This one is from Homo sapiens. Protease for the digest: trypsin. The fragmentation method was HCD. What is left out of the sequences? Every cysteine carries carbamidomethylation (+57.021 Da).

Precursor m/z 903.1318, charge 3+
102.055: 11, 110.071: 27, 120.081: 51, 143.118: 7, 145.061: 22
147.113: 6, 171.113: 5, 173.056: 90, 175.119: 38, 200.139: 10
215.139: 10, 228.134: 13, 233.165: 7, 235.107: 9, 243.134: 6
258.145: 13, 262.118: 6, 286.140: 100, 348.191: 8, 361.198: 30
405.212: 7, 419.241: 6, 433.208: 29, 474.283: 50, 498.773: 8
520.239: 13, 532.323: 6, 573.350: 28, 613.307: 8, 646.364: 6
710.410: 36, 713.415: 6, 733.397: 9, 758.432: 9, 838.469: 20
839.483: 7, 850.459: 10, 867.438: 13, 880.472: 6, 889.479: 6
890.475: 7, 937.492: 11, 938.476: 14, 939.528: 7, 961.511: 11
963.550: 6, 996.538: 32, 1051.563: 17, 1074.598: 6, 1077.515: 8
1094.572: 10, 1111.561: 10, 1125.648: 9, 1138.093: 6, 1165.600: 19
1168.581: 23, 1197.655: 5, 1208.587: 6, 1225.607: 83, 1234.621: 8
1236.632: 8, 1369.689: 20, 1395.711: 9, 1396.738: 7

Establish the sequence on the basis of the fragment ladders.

Given a precursor m/z of 903.1318 and a charge of 3+, the neutral mass equals 2706.374 Da.

y fragments, read from the C-terminus, starting with one water and one proton (19.018):
y1 175.119: +156.101 = R
y2 361.198: +186.079 = W
y3 474.283: +113.085 = L/I
y4 573.350: +99.067 = V
y5 710.410: +137.060 = H
y6 838.469: +128.059 = Q
y8 996.538: +158.069 = a gap that could be A + S, or G + T
y9 1111.561: +115.023 = D
y10 1168.581: +57.020 = G
y11 1225.607: +57.026 = G
y13 1395.711: +170.104 = a gap that could be A + V, or G + L/I
From the last y ion to the whole peptide (MH+): 1311.67 = unidentified residues

b series from the N-terminal end, starting value H+ (1.007):
b 173.056: +172.049 = a gap that could be D + G
b 286.140: +113.084 = L/I
b 433.208: +147.068 = F
b 520.239: +87.031 = S
b 867.438: +347.199 = unidentified residues
b 938.476: +71.038 = A
b 1051.563: +113.087 = L/I
b 1165.600: +114.037 = N
b 1369.689: +204.089 = a gap that could be F + G

b 1165.600 plus y 1395.711 differs from the neutral mass plus two protons by 147.08 = F
b 1369.689 plus y 1395.711 differs from the neutral mass plus two protons by 57.01 = G
b 1369.689 plus y 1225.607 differs from the neutral mass plus two protons by 113.09 = L/I

Putting the steps together: {172.049}LFS{347.199}ALNFGLGGD{158.069}QHVLWR. This is not a full sequence. Each L may be isoleucine.

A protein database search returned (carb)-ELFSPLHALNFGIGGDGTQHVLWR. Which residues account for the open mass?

- (carb)-E: calculated 172.048, observed 172.049
- PLH: calculated 347.196, observed 347.199
- GT: calculated 158.069, observed 158.069
The peptide's calculated mass is 2706.367 Da.

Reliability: very high
Matched peaks:
- immonium E, 102.055
- immonium H, 110.071
- immonium F, 120.081
- int(GI-28), 143.118
- a1, 145.061
- int(GI), 171.113
- b1, 173.056
- y1, 175.119
- int(LN-28), 200.139
- int(LN), 228.134
- int(FS), 235.107
- a2, 258.145
- int(NF), 262.118
- b2, 286.140
- int(LFS), 348.191
- y2, 361.198
- a3, 405.212
- int(PLHA), 419.241
- b3, 433.208
- y3, 474.283
- y8(2+), 498.773
- b4, 520.239
- int(PLHAL), 532.323
- y4, 573.350
- y11(2+), 613.307
- int(PLHALN), 646.364
- y5, 710.410
- y6, 838.469
- b7, 867.438
- b8, 938.476
- y8, 996.538
- b9, 1051.563
- y20(2+), 1094.572
- y9, 1111.561
- y21(2+), 1138.093
- b10, 1165.600
- y10, 1168.581
- y11-17, 1208.587
- y11, 1225.607
- b12, 1369.689
- y13, 1395.711